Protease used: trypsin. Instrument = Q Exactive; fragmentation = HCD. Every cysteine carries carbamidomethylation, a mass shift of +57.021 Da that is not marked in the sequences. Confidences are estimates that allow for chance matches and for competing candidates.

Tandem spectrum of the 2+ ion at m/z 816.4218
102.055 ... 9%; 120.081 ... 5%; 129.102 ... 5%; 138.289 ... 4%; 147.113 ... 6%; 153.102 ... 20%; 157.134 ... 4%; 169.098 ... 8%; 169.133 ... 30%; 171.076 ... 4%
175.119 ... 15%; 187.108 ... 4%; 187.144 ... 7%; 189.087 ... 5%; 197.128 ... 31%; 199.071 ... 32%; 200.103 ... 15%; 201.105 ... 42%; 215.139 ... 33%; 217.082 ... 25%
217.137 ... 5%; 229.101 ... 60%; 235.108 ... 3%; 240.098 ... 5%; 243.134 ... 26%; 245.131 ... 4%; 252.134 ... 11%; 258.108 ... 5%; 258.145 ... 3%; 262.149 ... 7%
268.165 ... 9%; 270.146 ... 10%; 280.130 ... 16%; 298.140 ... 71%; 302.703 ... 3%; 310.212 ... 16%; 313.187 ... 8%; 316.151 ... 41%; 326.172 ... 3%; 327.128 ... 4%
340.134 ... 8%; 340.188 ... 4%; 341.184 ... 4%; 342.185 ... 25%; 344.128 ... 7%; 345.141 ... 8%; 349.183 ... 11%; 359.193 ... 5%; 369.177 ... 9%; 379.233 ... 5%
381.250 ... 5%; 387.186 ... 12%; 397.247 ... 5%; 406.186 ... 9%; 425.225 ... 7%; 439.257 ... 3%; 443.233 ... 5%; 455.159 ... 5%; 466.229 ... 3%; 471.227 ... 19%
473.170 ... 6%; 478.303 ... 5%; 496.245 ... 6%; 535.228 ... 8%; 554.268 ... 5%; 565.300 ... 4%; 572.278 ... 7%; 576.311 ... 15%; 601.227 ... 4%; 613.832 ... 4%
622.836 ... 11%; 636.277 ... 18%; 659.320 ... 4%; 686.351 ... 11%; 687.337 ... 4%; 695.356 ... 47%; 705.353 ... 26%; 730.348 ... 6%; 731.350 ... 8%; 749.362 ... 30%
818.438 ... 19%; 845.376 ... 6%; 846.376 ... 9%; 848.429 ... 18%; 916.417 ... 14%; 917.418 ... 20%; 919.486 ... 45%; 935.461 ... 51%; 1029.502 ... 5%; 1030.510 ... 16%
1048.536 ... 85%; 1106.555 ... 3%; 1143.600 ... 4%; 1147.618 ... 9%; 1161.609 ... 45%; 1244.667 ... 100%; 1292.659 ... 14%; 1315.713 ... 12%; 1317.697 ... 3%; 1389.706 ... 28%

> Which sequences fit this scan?
1. IEPMLETLENLSSR 0.99

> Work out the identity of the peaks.
175.119 y(1)
262.149 y(2)
349.183 y(3)
576.311 y(5)
705.353 y(6)
818.438 y(7)
919.486 y(8)
1048.536 y(9)
1161.609 y(10)
1292.659 y(11)
1389.706 y(12)
695.356 y(12)++
243.134 b(2)
340.188 b(3)
471.227 b(4)
687.337 y(6)-H2O
1030.510 y(9)-H2O
1143.600 y(10)-H2O
686.351 y(12)-H2O++
215.139 a(2)
443.233 a(4)
342.185 int. PML
572.278 int. PMLET
102.055 imm(E)